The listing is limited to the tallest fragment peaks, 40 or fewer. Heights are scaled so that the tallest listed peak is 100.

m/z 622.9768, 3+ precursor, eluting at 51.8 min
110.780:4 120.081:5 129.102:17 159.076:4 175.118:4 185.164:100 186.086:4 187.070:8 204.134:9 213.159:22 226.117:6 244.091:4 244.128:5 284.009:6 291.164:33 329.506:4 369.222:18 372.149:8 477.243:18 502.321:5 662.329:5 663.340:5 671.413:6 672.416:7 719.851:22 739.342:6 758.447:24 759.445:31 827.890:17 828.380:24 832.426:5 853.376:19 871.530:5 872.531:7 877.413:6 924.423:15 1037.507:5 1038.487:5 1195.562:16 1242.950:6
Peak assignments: imm. F = 120.081 | y1-H2O = 129.102 | internal GT = 159.076 | a2 = 185.164 | internal AN = 186.086 | y2 = 204.134 | b2 = 213.159 | internal DK = 244.128 | y3 = 291.164 | y4 = 477.243 | y12++ = 662.329 | y13++ = 719.851 | y6 = 739.342 | y15++ = 827.890 | y7 = 853.376 | y16++ = 877.413 | y8 = 924.423 | y9 = 1037.507 | y11 = 1195.562
Putative IDs: {"IVTDDKGTLANDFWSGK": 0.99}
Monoisotopic mass: 1865.9159 Da

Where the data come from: Species sampled: Homo sapiens. Spectra were acquired by HCD fragmentation.